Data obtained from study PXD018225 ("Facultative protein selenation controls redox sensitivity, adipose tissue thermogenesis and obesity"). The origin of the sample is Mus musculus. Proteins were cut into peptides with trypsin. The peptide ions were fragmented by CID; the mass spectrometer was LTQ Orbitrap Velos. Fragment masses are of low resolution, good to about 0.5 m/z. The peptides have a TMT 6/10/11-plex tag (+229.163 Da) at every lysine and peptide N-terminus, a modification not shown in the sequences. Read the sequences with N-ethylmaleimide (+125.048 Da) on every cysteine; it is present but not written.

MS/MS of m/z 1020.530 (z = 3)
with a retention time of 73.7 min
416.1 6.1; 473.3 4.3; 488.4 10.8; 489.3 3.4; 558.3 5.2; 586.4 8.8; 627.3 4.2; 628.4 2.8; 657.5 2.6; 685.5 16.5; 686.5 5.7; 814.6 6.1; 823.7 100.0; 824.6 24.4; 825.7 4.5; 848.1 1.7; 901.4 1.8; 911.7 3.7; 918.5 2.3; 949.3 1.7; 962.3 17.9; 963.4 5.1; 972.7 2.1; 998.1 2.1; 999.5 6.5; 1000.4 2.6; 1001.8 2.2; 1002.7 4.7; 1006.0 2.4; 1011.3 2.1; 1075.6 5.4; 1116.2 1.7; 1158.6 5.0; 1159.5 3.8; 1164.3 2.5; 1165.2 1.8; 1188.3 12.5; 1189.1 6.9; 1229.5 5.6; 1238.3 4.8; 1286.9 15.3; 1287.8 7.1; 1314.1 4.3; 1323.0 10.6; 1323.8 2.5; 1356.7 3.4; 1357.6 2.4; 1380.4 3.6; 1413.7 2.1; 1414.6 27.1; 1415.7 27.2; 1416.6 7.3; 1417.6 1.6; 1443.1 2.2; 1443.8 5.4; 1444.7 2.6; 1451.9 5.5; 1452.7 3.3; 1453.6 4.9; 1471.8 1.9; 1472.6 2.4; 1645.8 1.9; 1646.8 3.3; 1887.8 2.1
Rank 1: ADGIVPETWTDGPKDTSVEDALER
Match probability: 0.99
Next best: none found
Modified residues: only the fixed ones | Elemental formula: C127[13C]8H213N31[15N]2O47 | Theoretical neutral mass: 3058.5501 Da | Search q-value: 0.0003
Interpreted peaks:
416.1 6.1 unassigned; 473.3 4.3 b3; 488.4 10.8 y4; 489.3 3.4 y4 isotope; 558.3 5.2 unassigned; 586.4 8.8 b4; 627.3 4.2 unassigned; 628.4 2.8 unassigned; 657.5 2.6 a5; 685.5 16.5 b5; 686.5 5.7 b5 isotope; 814.6 6.1 unassigned; 823.7 100.0 y13++; 824.6 24.4 unassigned; 825.7 4.5 unassigned; 848.1 1.7 unassigned; 901.4 1.8 unassigned; 911.7 3.7 b7; 918.5 2.3 y8; 949.3 1.7 unassigned; 962.3 17.9 unassigned; 963.4 5.1 unassigned; 972.7 2.1 unassigned; 998.1 2.1 unassigned; 999.5 6.5 unassigned; 1000.4 2.6 unassigned; 1001.8 2.2 unassigned; 1002.7 4.7 unassigned; 1006.0 2.4 unassigned; 1011.3 2.1 unassigned; 1075.6 5.4 unassigned; 1116.2 1.7 unassigned; 1158.6 5.0 unassigned; 1159.5 3.8 unassigned; 1164.3 2.5 unassigned; 1165.2 1.8 unassigned; 1188.3 12.5 y19++; 1189.1 6.9 unassigned; 1229.5 5.6 unassigned; 1238.3 4.8 unassigned; 1286.9 15.3 b20++; 1287.8 7.1 unassigned; 1314.1 4.3 unassigned; 1323.0 10.6 y22++; 1323.8 2.5 unassigned; 1356.7 3.4 unassigned; 1357.6 2.4 unassigned; 1380.4 3.6 y23++; 1413.7 2.1 unassigned; 1414.6 27.1 b11; 1415.7 27.2 b11 isotope; 1416.6 7.3 unassigned; 1417.6 1.6 unassigned; 1443.1 2.2 unassigned; 1443.8 5.4 unassigned; 1444.7 2.6 unassigned; 1451.9 5.5 unassigned; 1452.7 3.3 unassigned; 1453.6 4.9 unassigned; 1471.8 1.9 b12; 1472.6 2.4 unassigned; 1645.8 1.9 y13; 1646.8 3.3 unassigned; 1887.8 2.1 unassigned